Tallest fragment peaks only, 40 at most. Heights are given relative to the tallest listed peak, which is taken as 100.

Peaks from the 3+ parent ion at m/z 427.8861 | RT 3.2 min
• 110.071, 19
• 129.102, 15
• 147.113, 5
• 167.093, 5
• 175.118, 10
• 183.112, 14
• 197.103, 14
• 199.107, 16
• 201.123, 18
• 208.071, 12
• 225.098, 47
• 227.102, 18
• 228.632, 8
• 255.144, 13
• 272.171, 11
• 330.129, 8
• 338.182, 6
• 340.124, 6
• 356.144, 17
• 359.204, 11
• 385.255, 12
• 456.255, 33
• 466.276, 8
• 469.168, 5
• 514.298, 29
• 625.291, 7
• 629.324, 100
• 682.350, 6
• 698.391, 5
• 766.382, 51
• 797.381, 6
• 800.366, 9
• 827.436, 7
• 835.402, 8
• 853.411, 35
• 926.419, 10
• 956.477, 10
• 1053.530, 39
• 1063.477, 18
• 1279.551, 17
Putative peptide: EVPEENKPPSR (prob. 98%)
Mods: none
Calculated monoisotopic mass: 1280.6361 Da
Mass error: +0.3 ppm
Intensity explained: 23%
Bond coverage: 7 of 10
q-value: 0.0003
Measured neutral mass: 1280.636 Da
Order taken from the database: E1-V2, N6-K7, P9-S10
Annotation:
175.12,y1
359.20,y3
456.26,y4
228.63,y4²⁺
698.39,y6
827.44,y7
956.48,y8
1053.53,y9
201.12,a2
356.14,int PEE
Likely interfering peptide: SHDELPR [z=2] - b2 225.10, y2 272.17, b3 340.12, y3 385.26, b4 469.17, y4 514.30, y5 629.32, y6 766.38

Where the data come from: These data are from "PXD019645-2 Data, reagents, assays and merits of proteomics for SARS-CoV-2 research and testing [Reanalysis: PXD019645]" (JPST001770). The proteins had been digested by trypsin. MS instrument: Orbitrap Fusion Lumos.